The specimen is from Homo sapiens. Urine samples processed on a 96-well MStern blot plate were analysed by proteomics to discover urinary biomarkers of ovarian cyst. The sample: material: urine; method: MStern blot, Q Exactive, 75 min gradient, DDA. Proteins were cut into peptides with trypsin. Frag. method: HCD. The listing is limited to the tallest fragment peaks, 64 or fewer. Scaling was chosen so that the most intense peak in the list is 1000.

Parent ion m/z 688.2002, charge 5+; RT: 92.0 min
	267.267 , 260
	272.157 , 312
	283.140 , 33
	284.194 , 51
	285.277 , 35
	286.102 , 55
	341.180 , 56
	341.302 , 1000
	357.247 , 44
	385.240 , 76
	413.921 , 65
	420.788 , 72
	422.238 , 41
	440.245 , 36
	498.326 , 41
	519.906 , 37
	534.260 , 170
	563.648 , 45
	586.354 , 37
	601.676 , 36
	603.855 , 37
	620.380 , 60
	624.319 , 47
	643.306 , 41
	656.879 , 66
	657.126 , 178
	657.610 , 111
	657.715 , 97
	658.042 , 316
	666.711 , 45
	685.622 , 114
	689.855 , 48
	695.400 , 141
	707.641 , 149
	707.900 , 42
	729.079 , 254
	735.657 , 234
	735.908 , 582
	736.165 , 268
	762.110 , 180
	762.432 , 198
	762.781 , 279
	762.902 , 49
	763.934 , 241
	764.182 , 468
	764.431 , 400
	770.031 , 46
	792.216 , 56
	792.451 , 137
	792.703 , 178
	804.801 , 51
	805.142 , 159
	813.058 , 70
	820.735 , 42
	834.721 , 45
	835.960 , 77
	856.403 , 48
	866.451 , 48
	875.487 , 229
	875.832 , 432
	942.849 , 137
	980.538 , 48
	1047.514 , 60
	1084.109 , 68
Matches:
1. TGLLLLSDPDKVTIGLLFWDGRGEGLRLLLR (prob. 0.90)
Modified residues: none; Calculated monoisotopic mass: 3435.9606 Da; Precursor error: +1.2 ppm; Matched intensity: 26%; Bond coverage: 13 of 30; Species: Homo sapiens; Precursor neutral mass: 3435.965 Da
Peak assignments: 420.788 -> y7^2 | 620.380 -> y11^2 | 413.921 -> y11^3 | 657.715 -> y17^3 | 695.400 -> y18^3 | 729.079 -> y19^3 | 762.110 -> y20^3 | 804.801 -> y21^3 | 875.487 -> y23^3 | 942.849 -> y25^3 | 980.538 -> y26^3 | 272.157 -> b3 | 385.240 -> b4 | 498.326 -> b5 | 762.432 -> b15^2 | 866.451 -> b24^3 | 835.960 -> y14-NH3^2 | 1084.109 -> y19-H2O^2 | 357.247 -> a4 | 284.194 -> internal-GLL | 341.180 -> internal-PDK | 440.245 -> internal-PDKV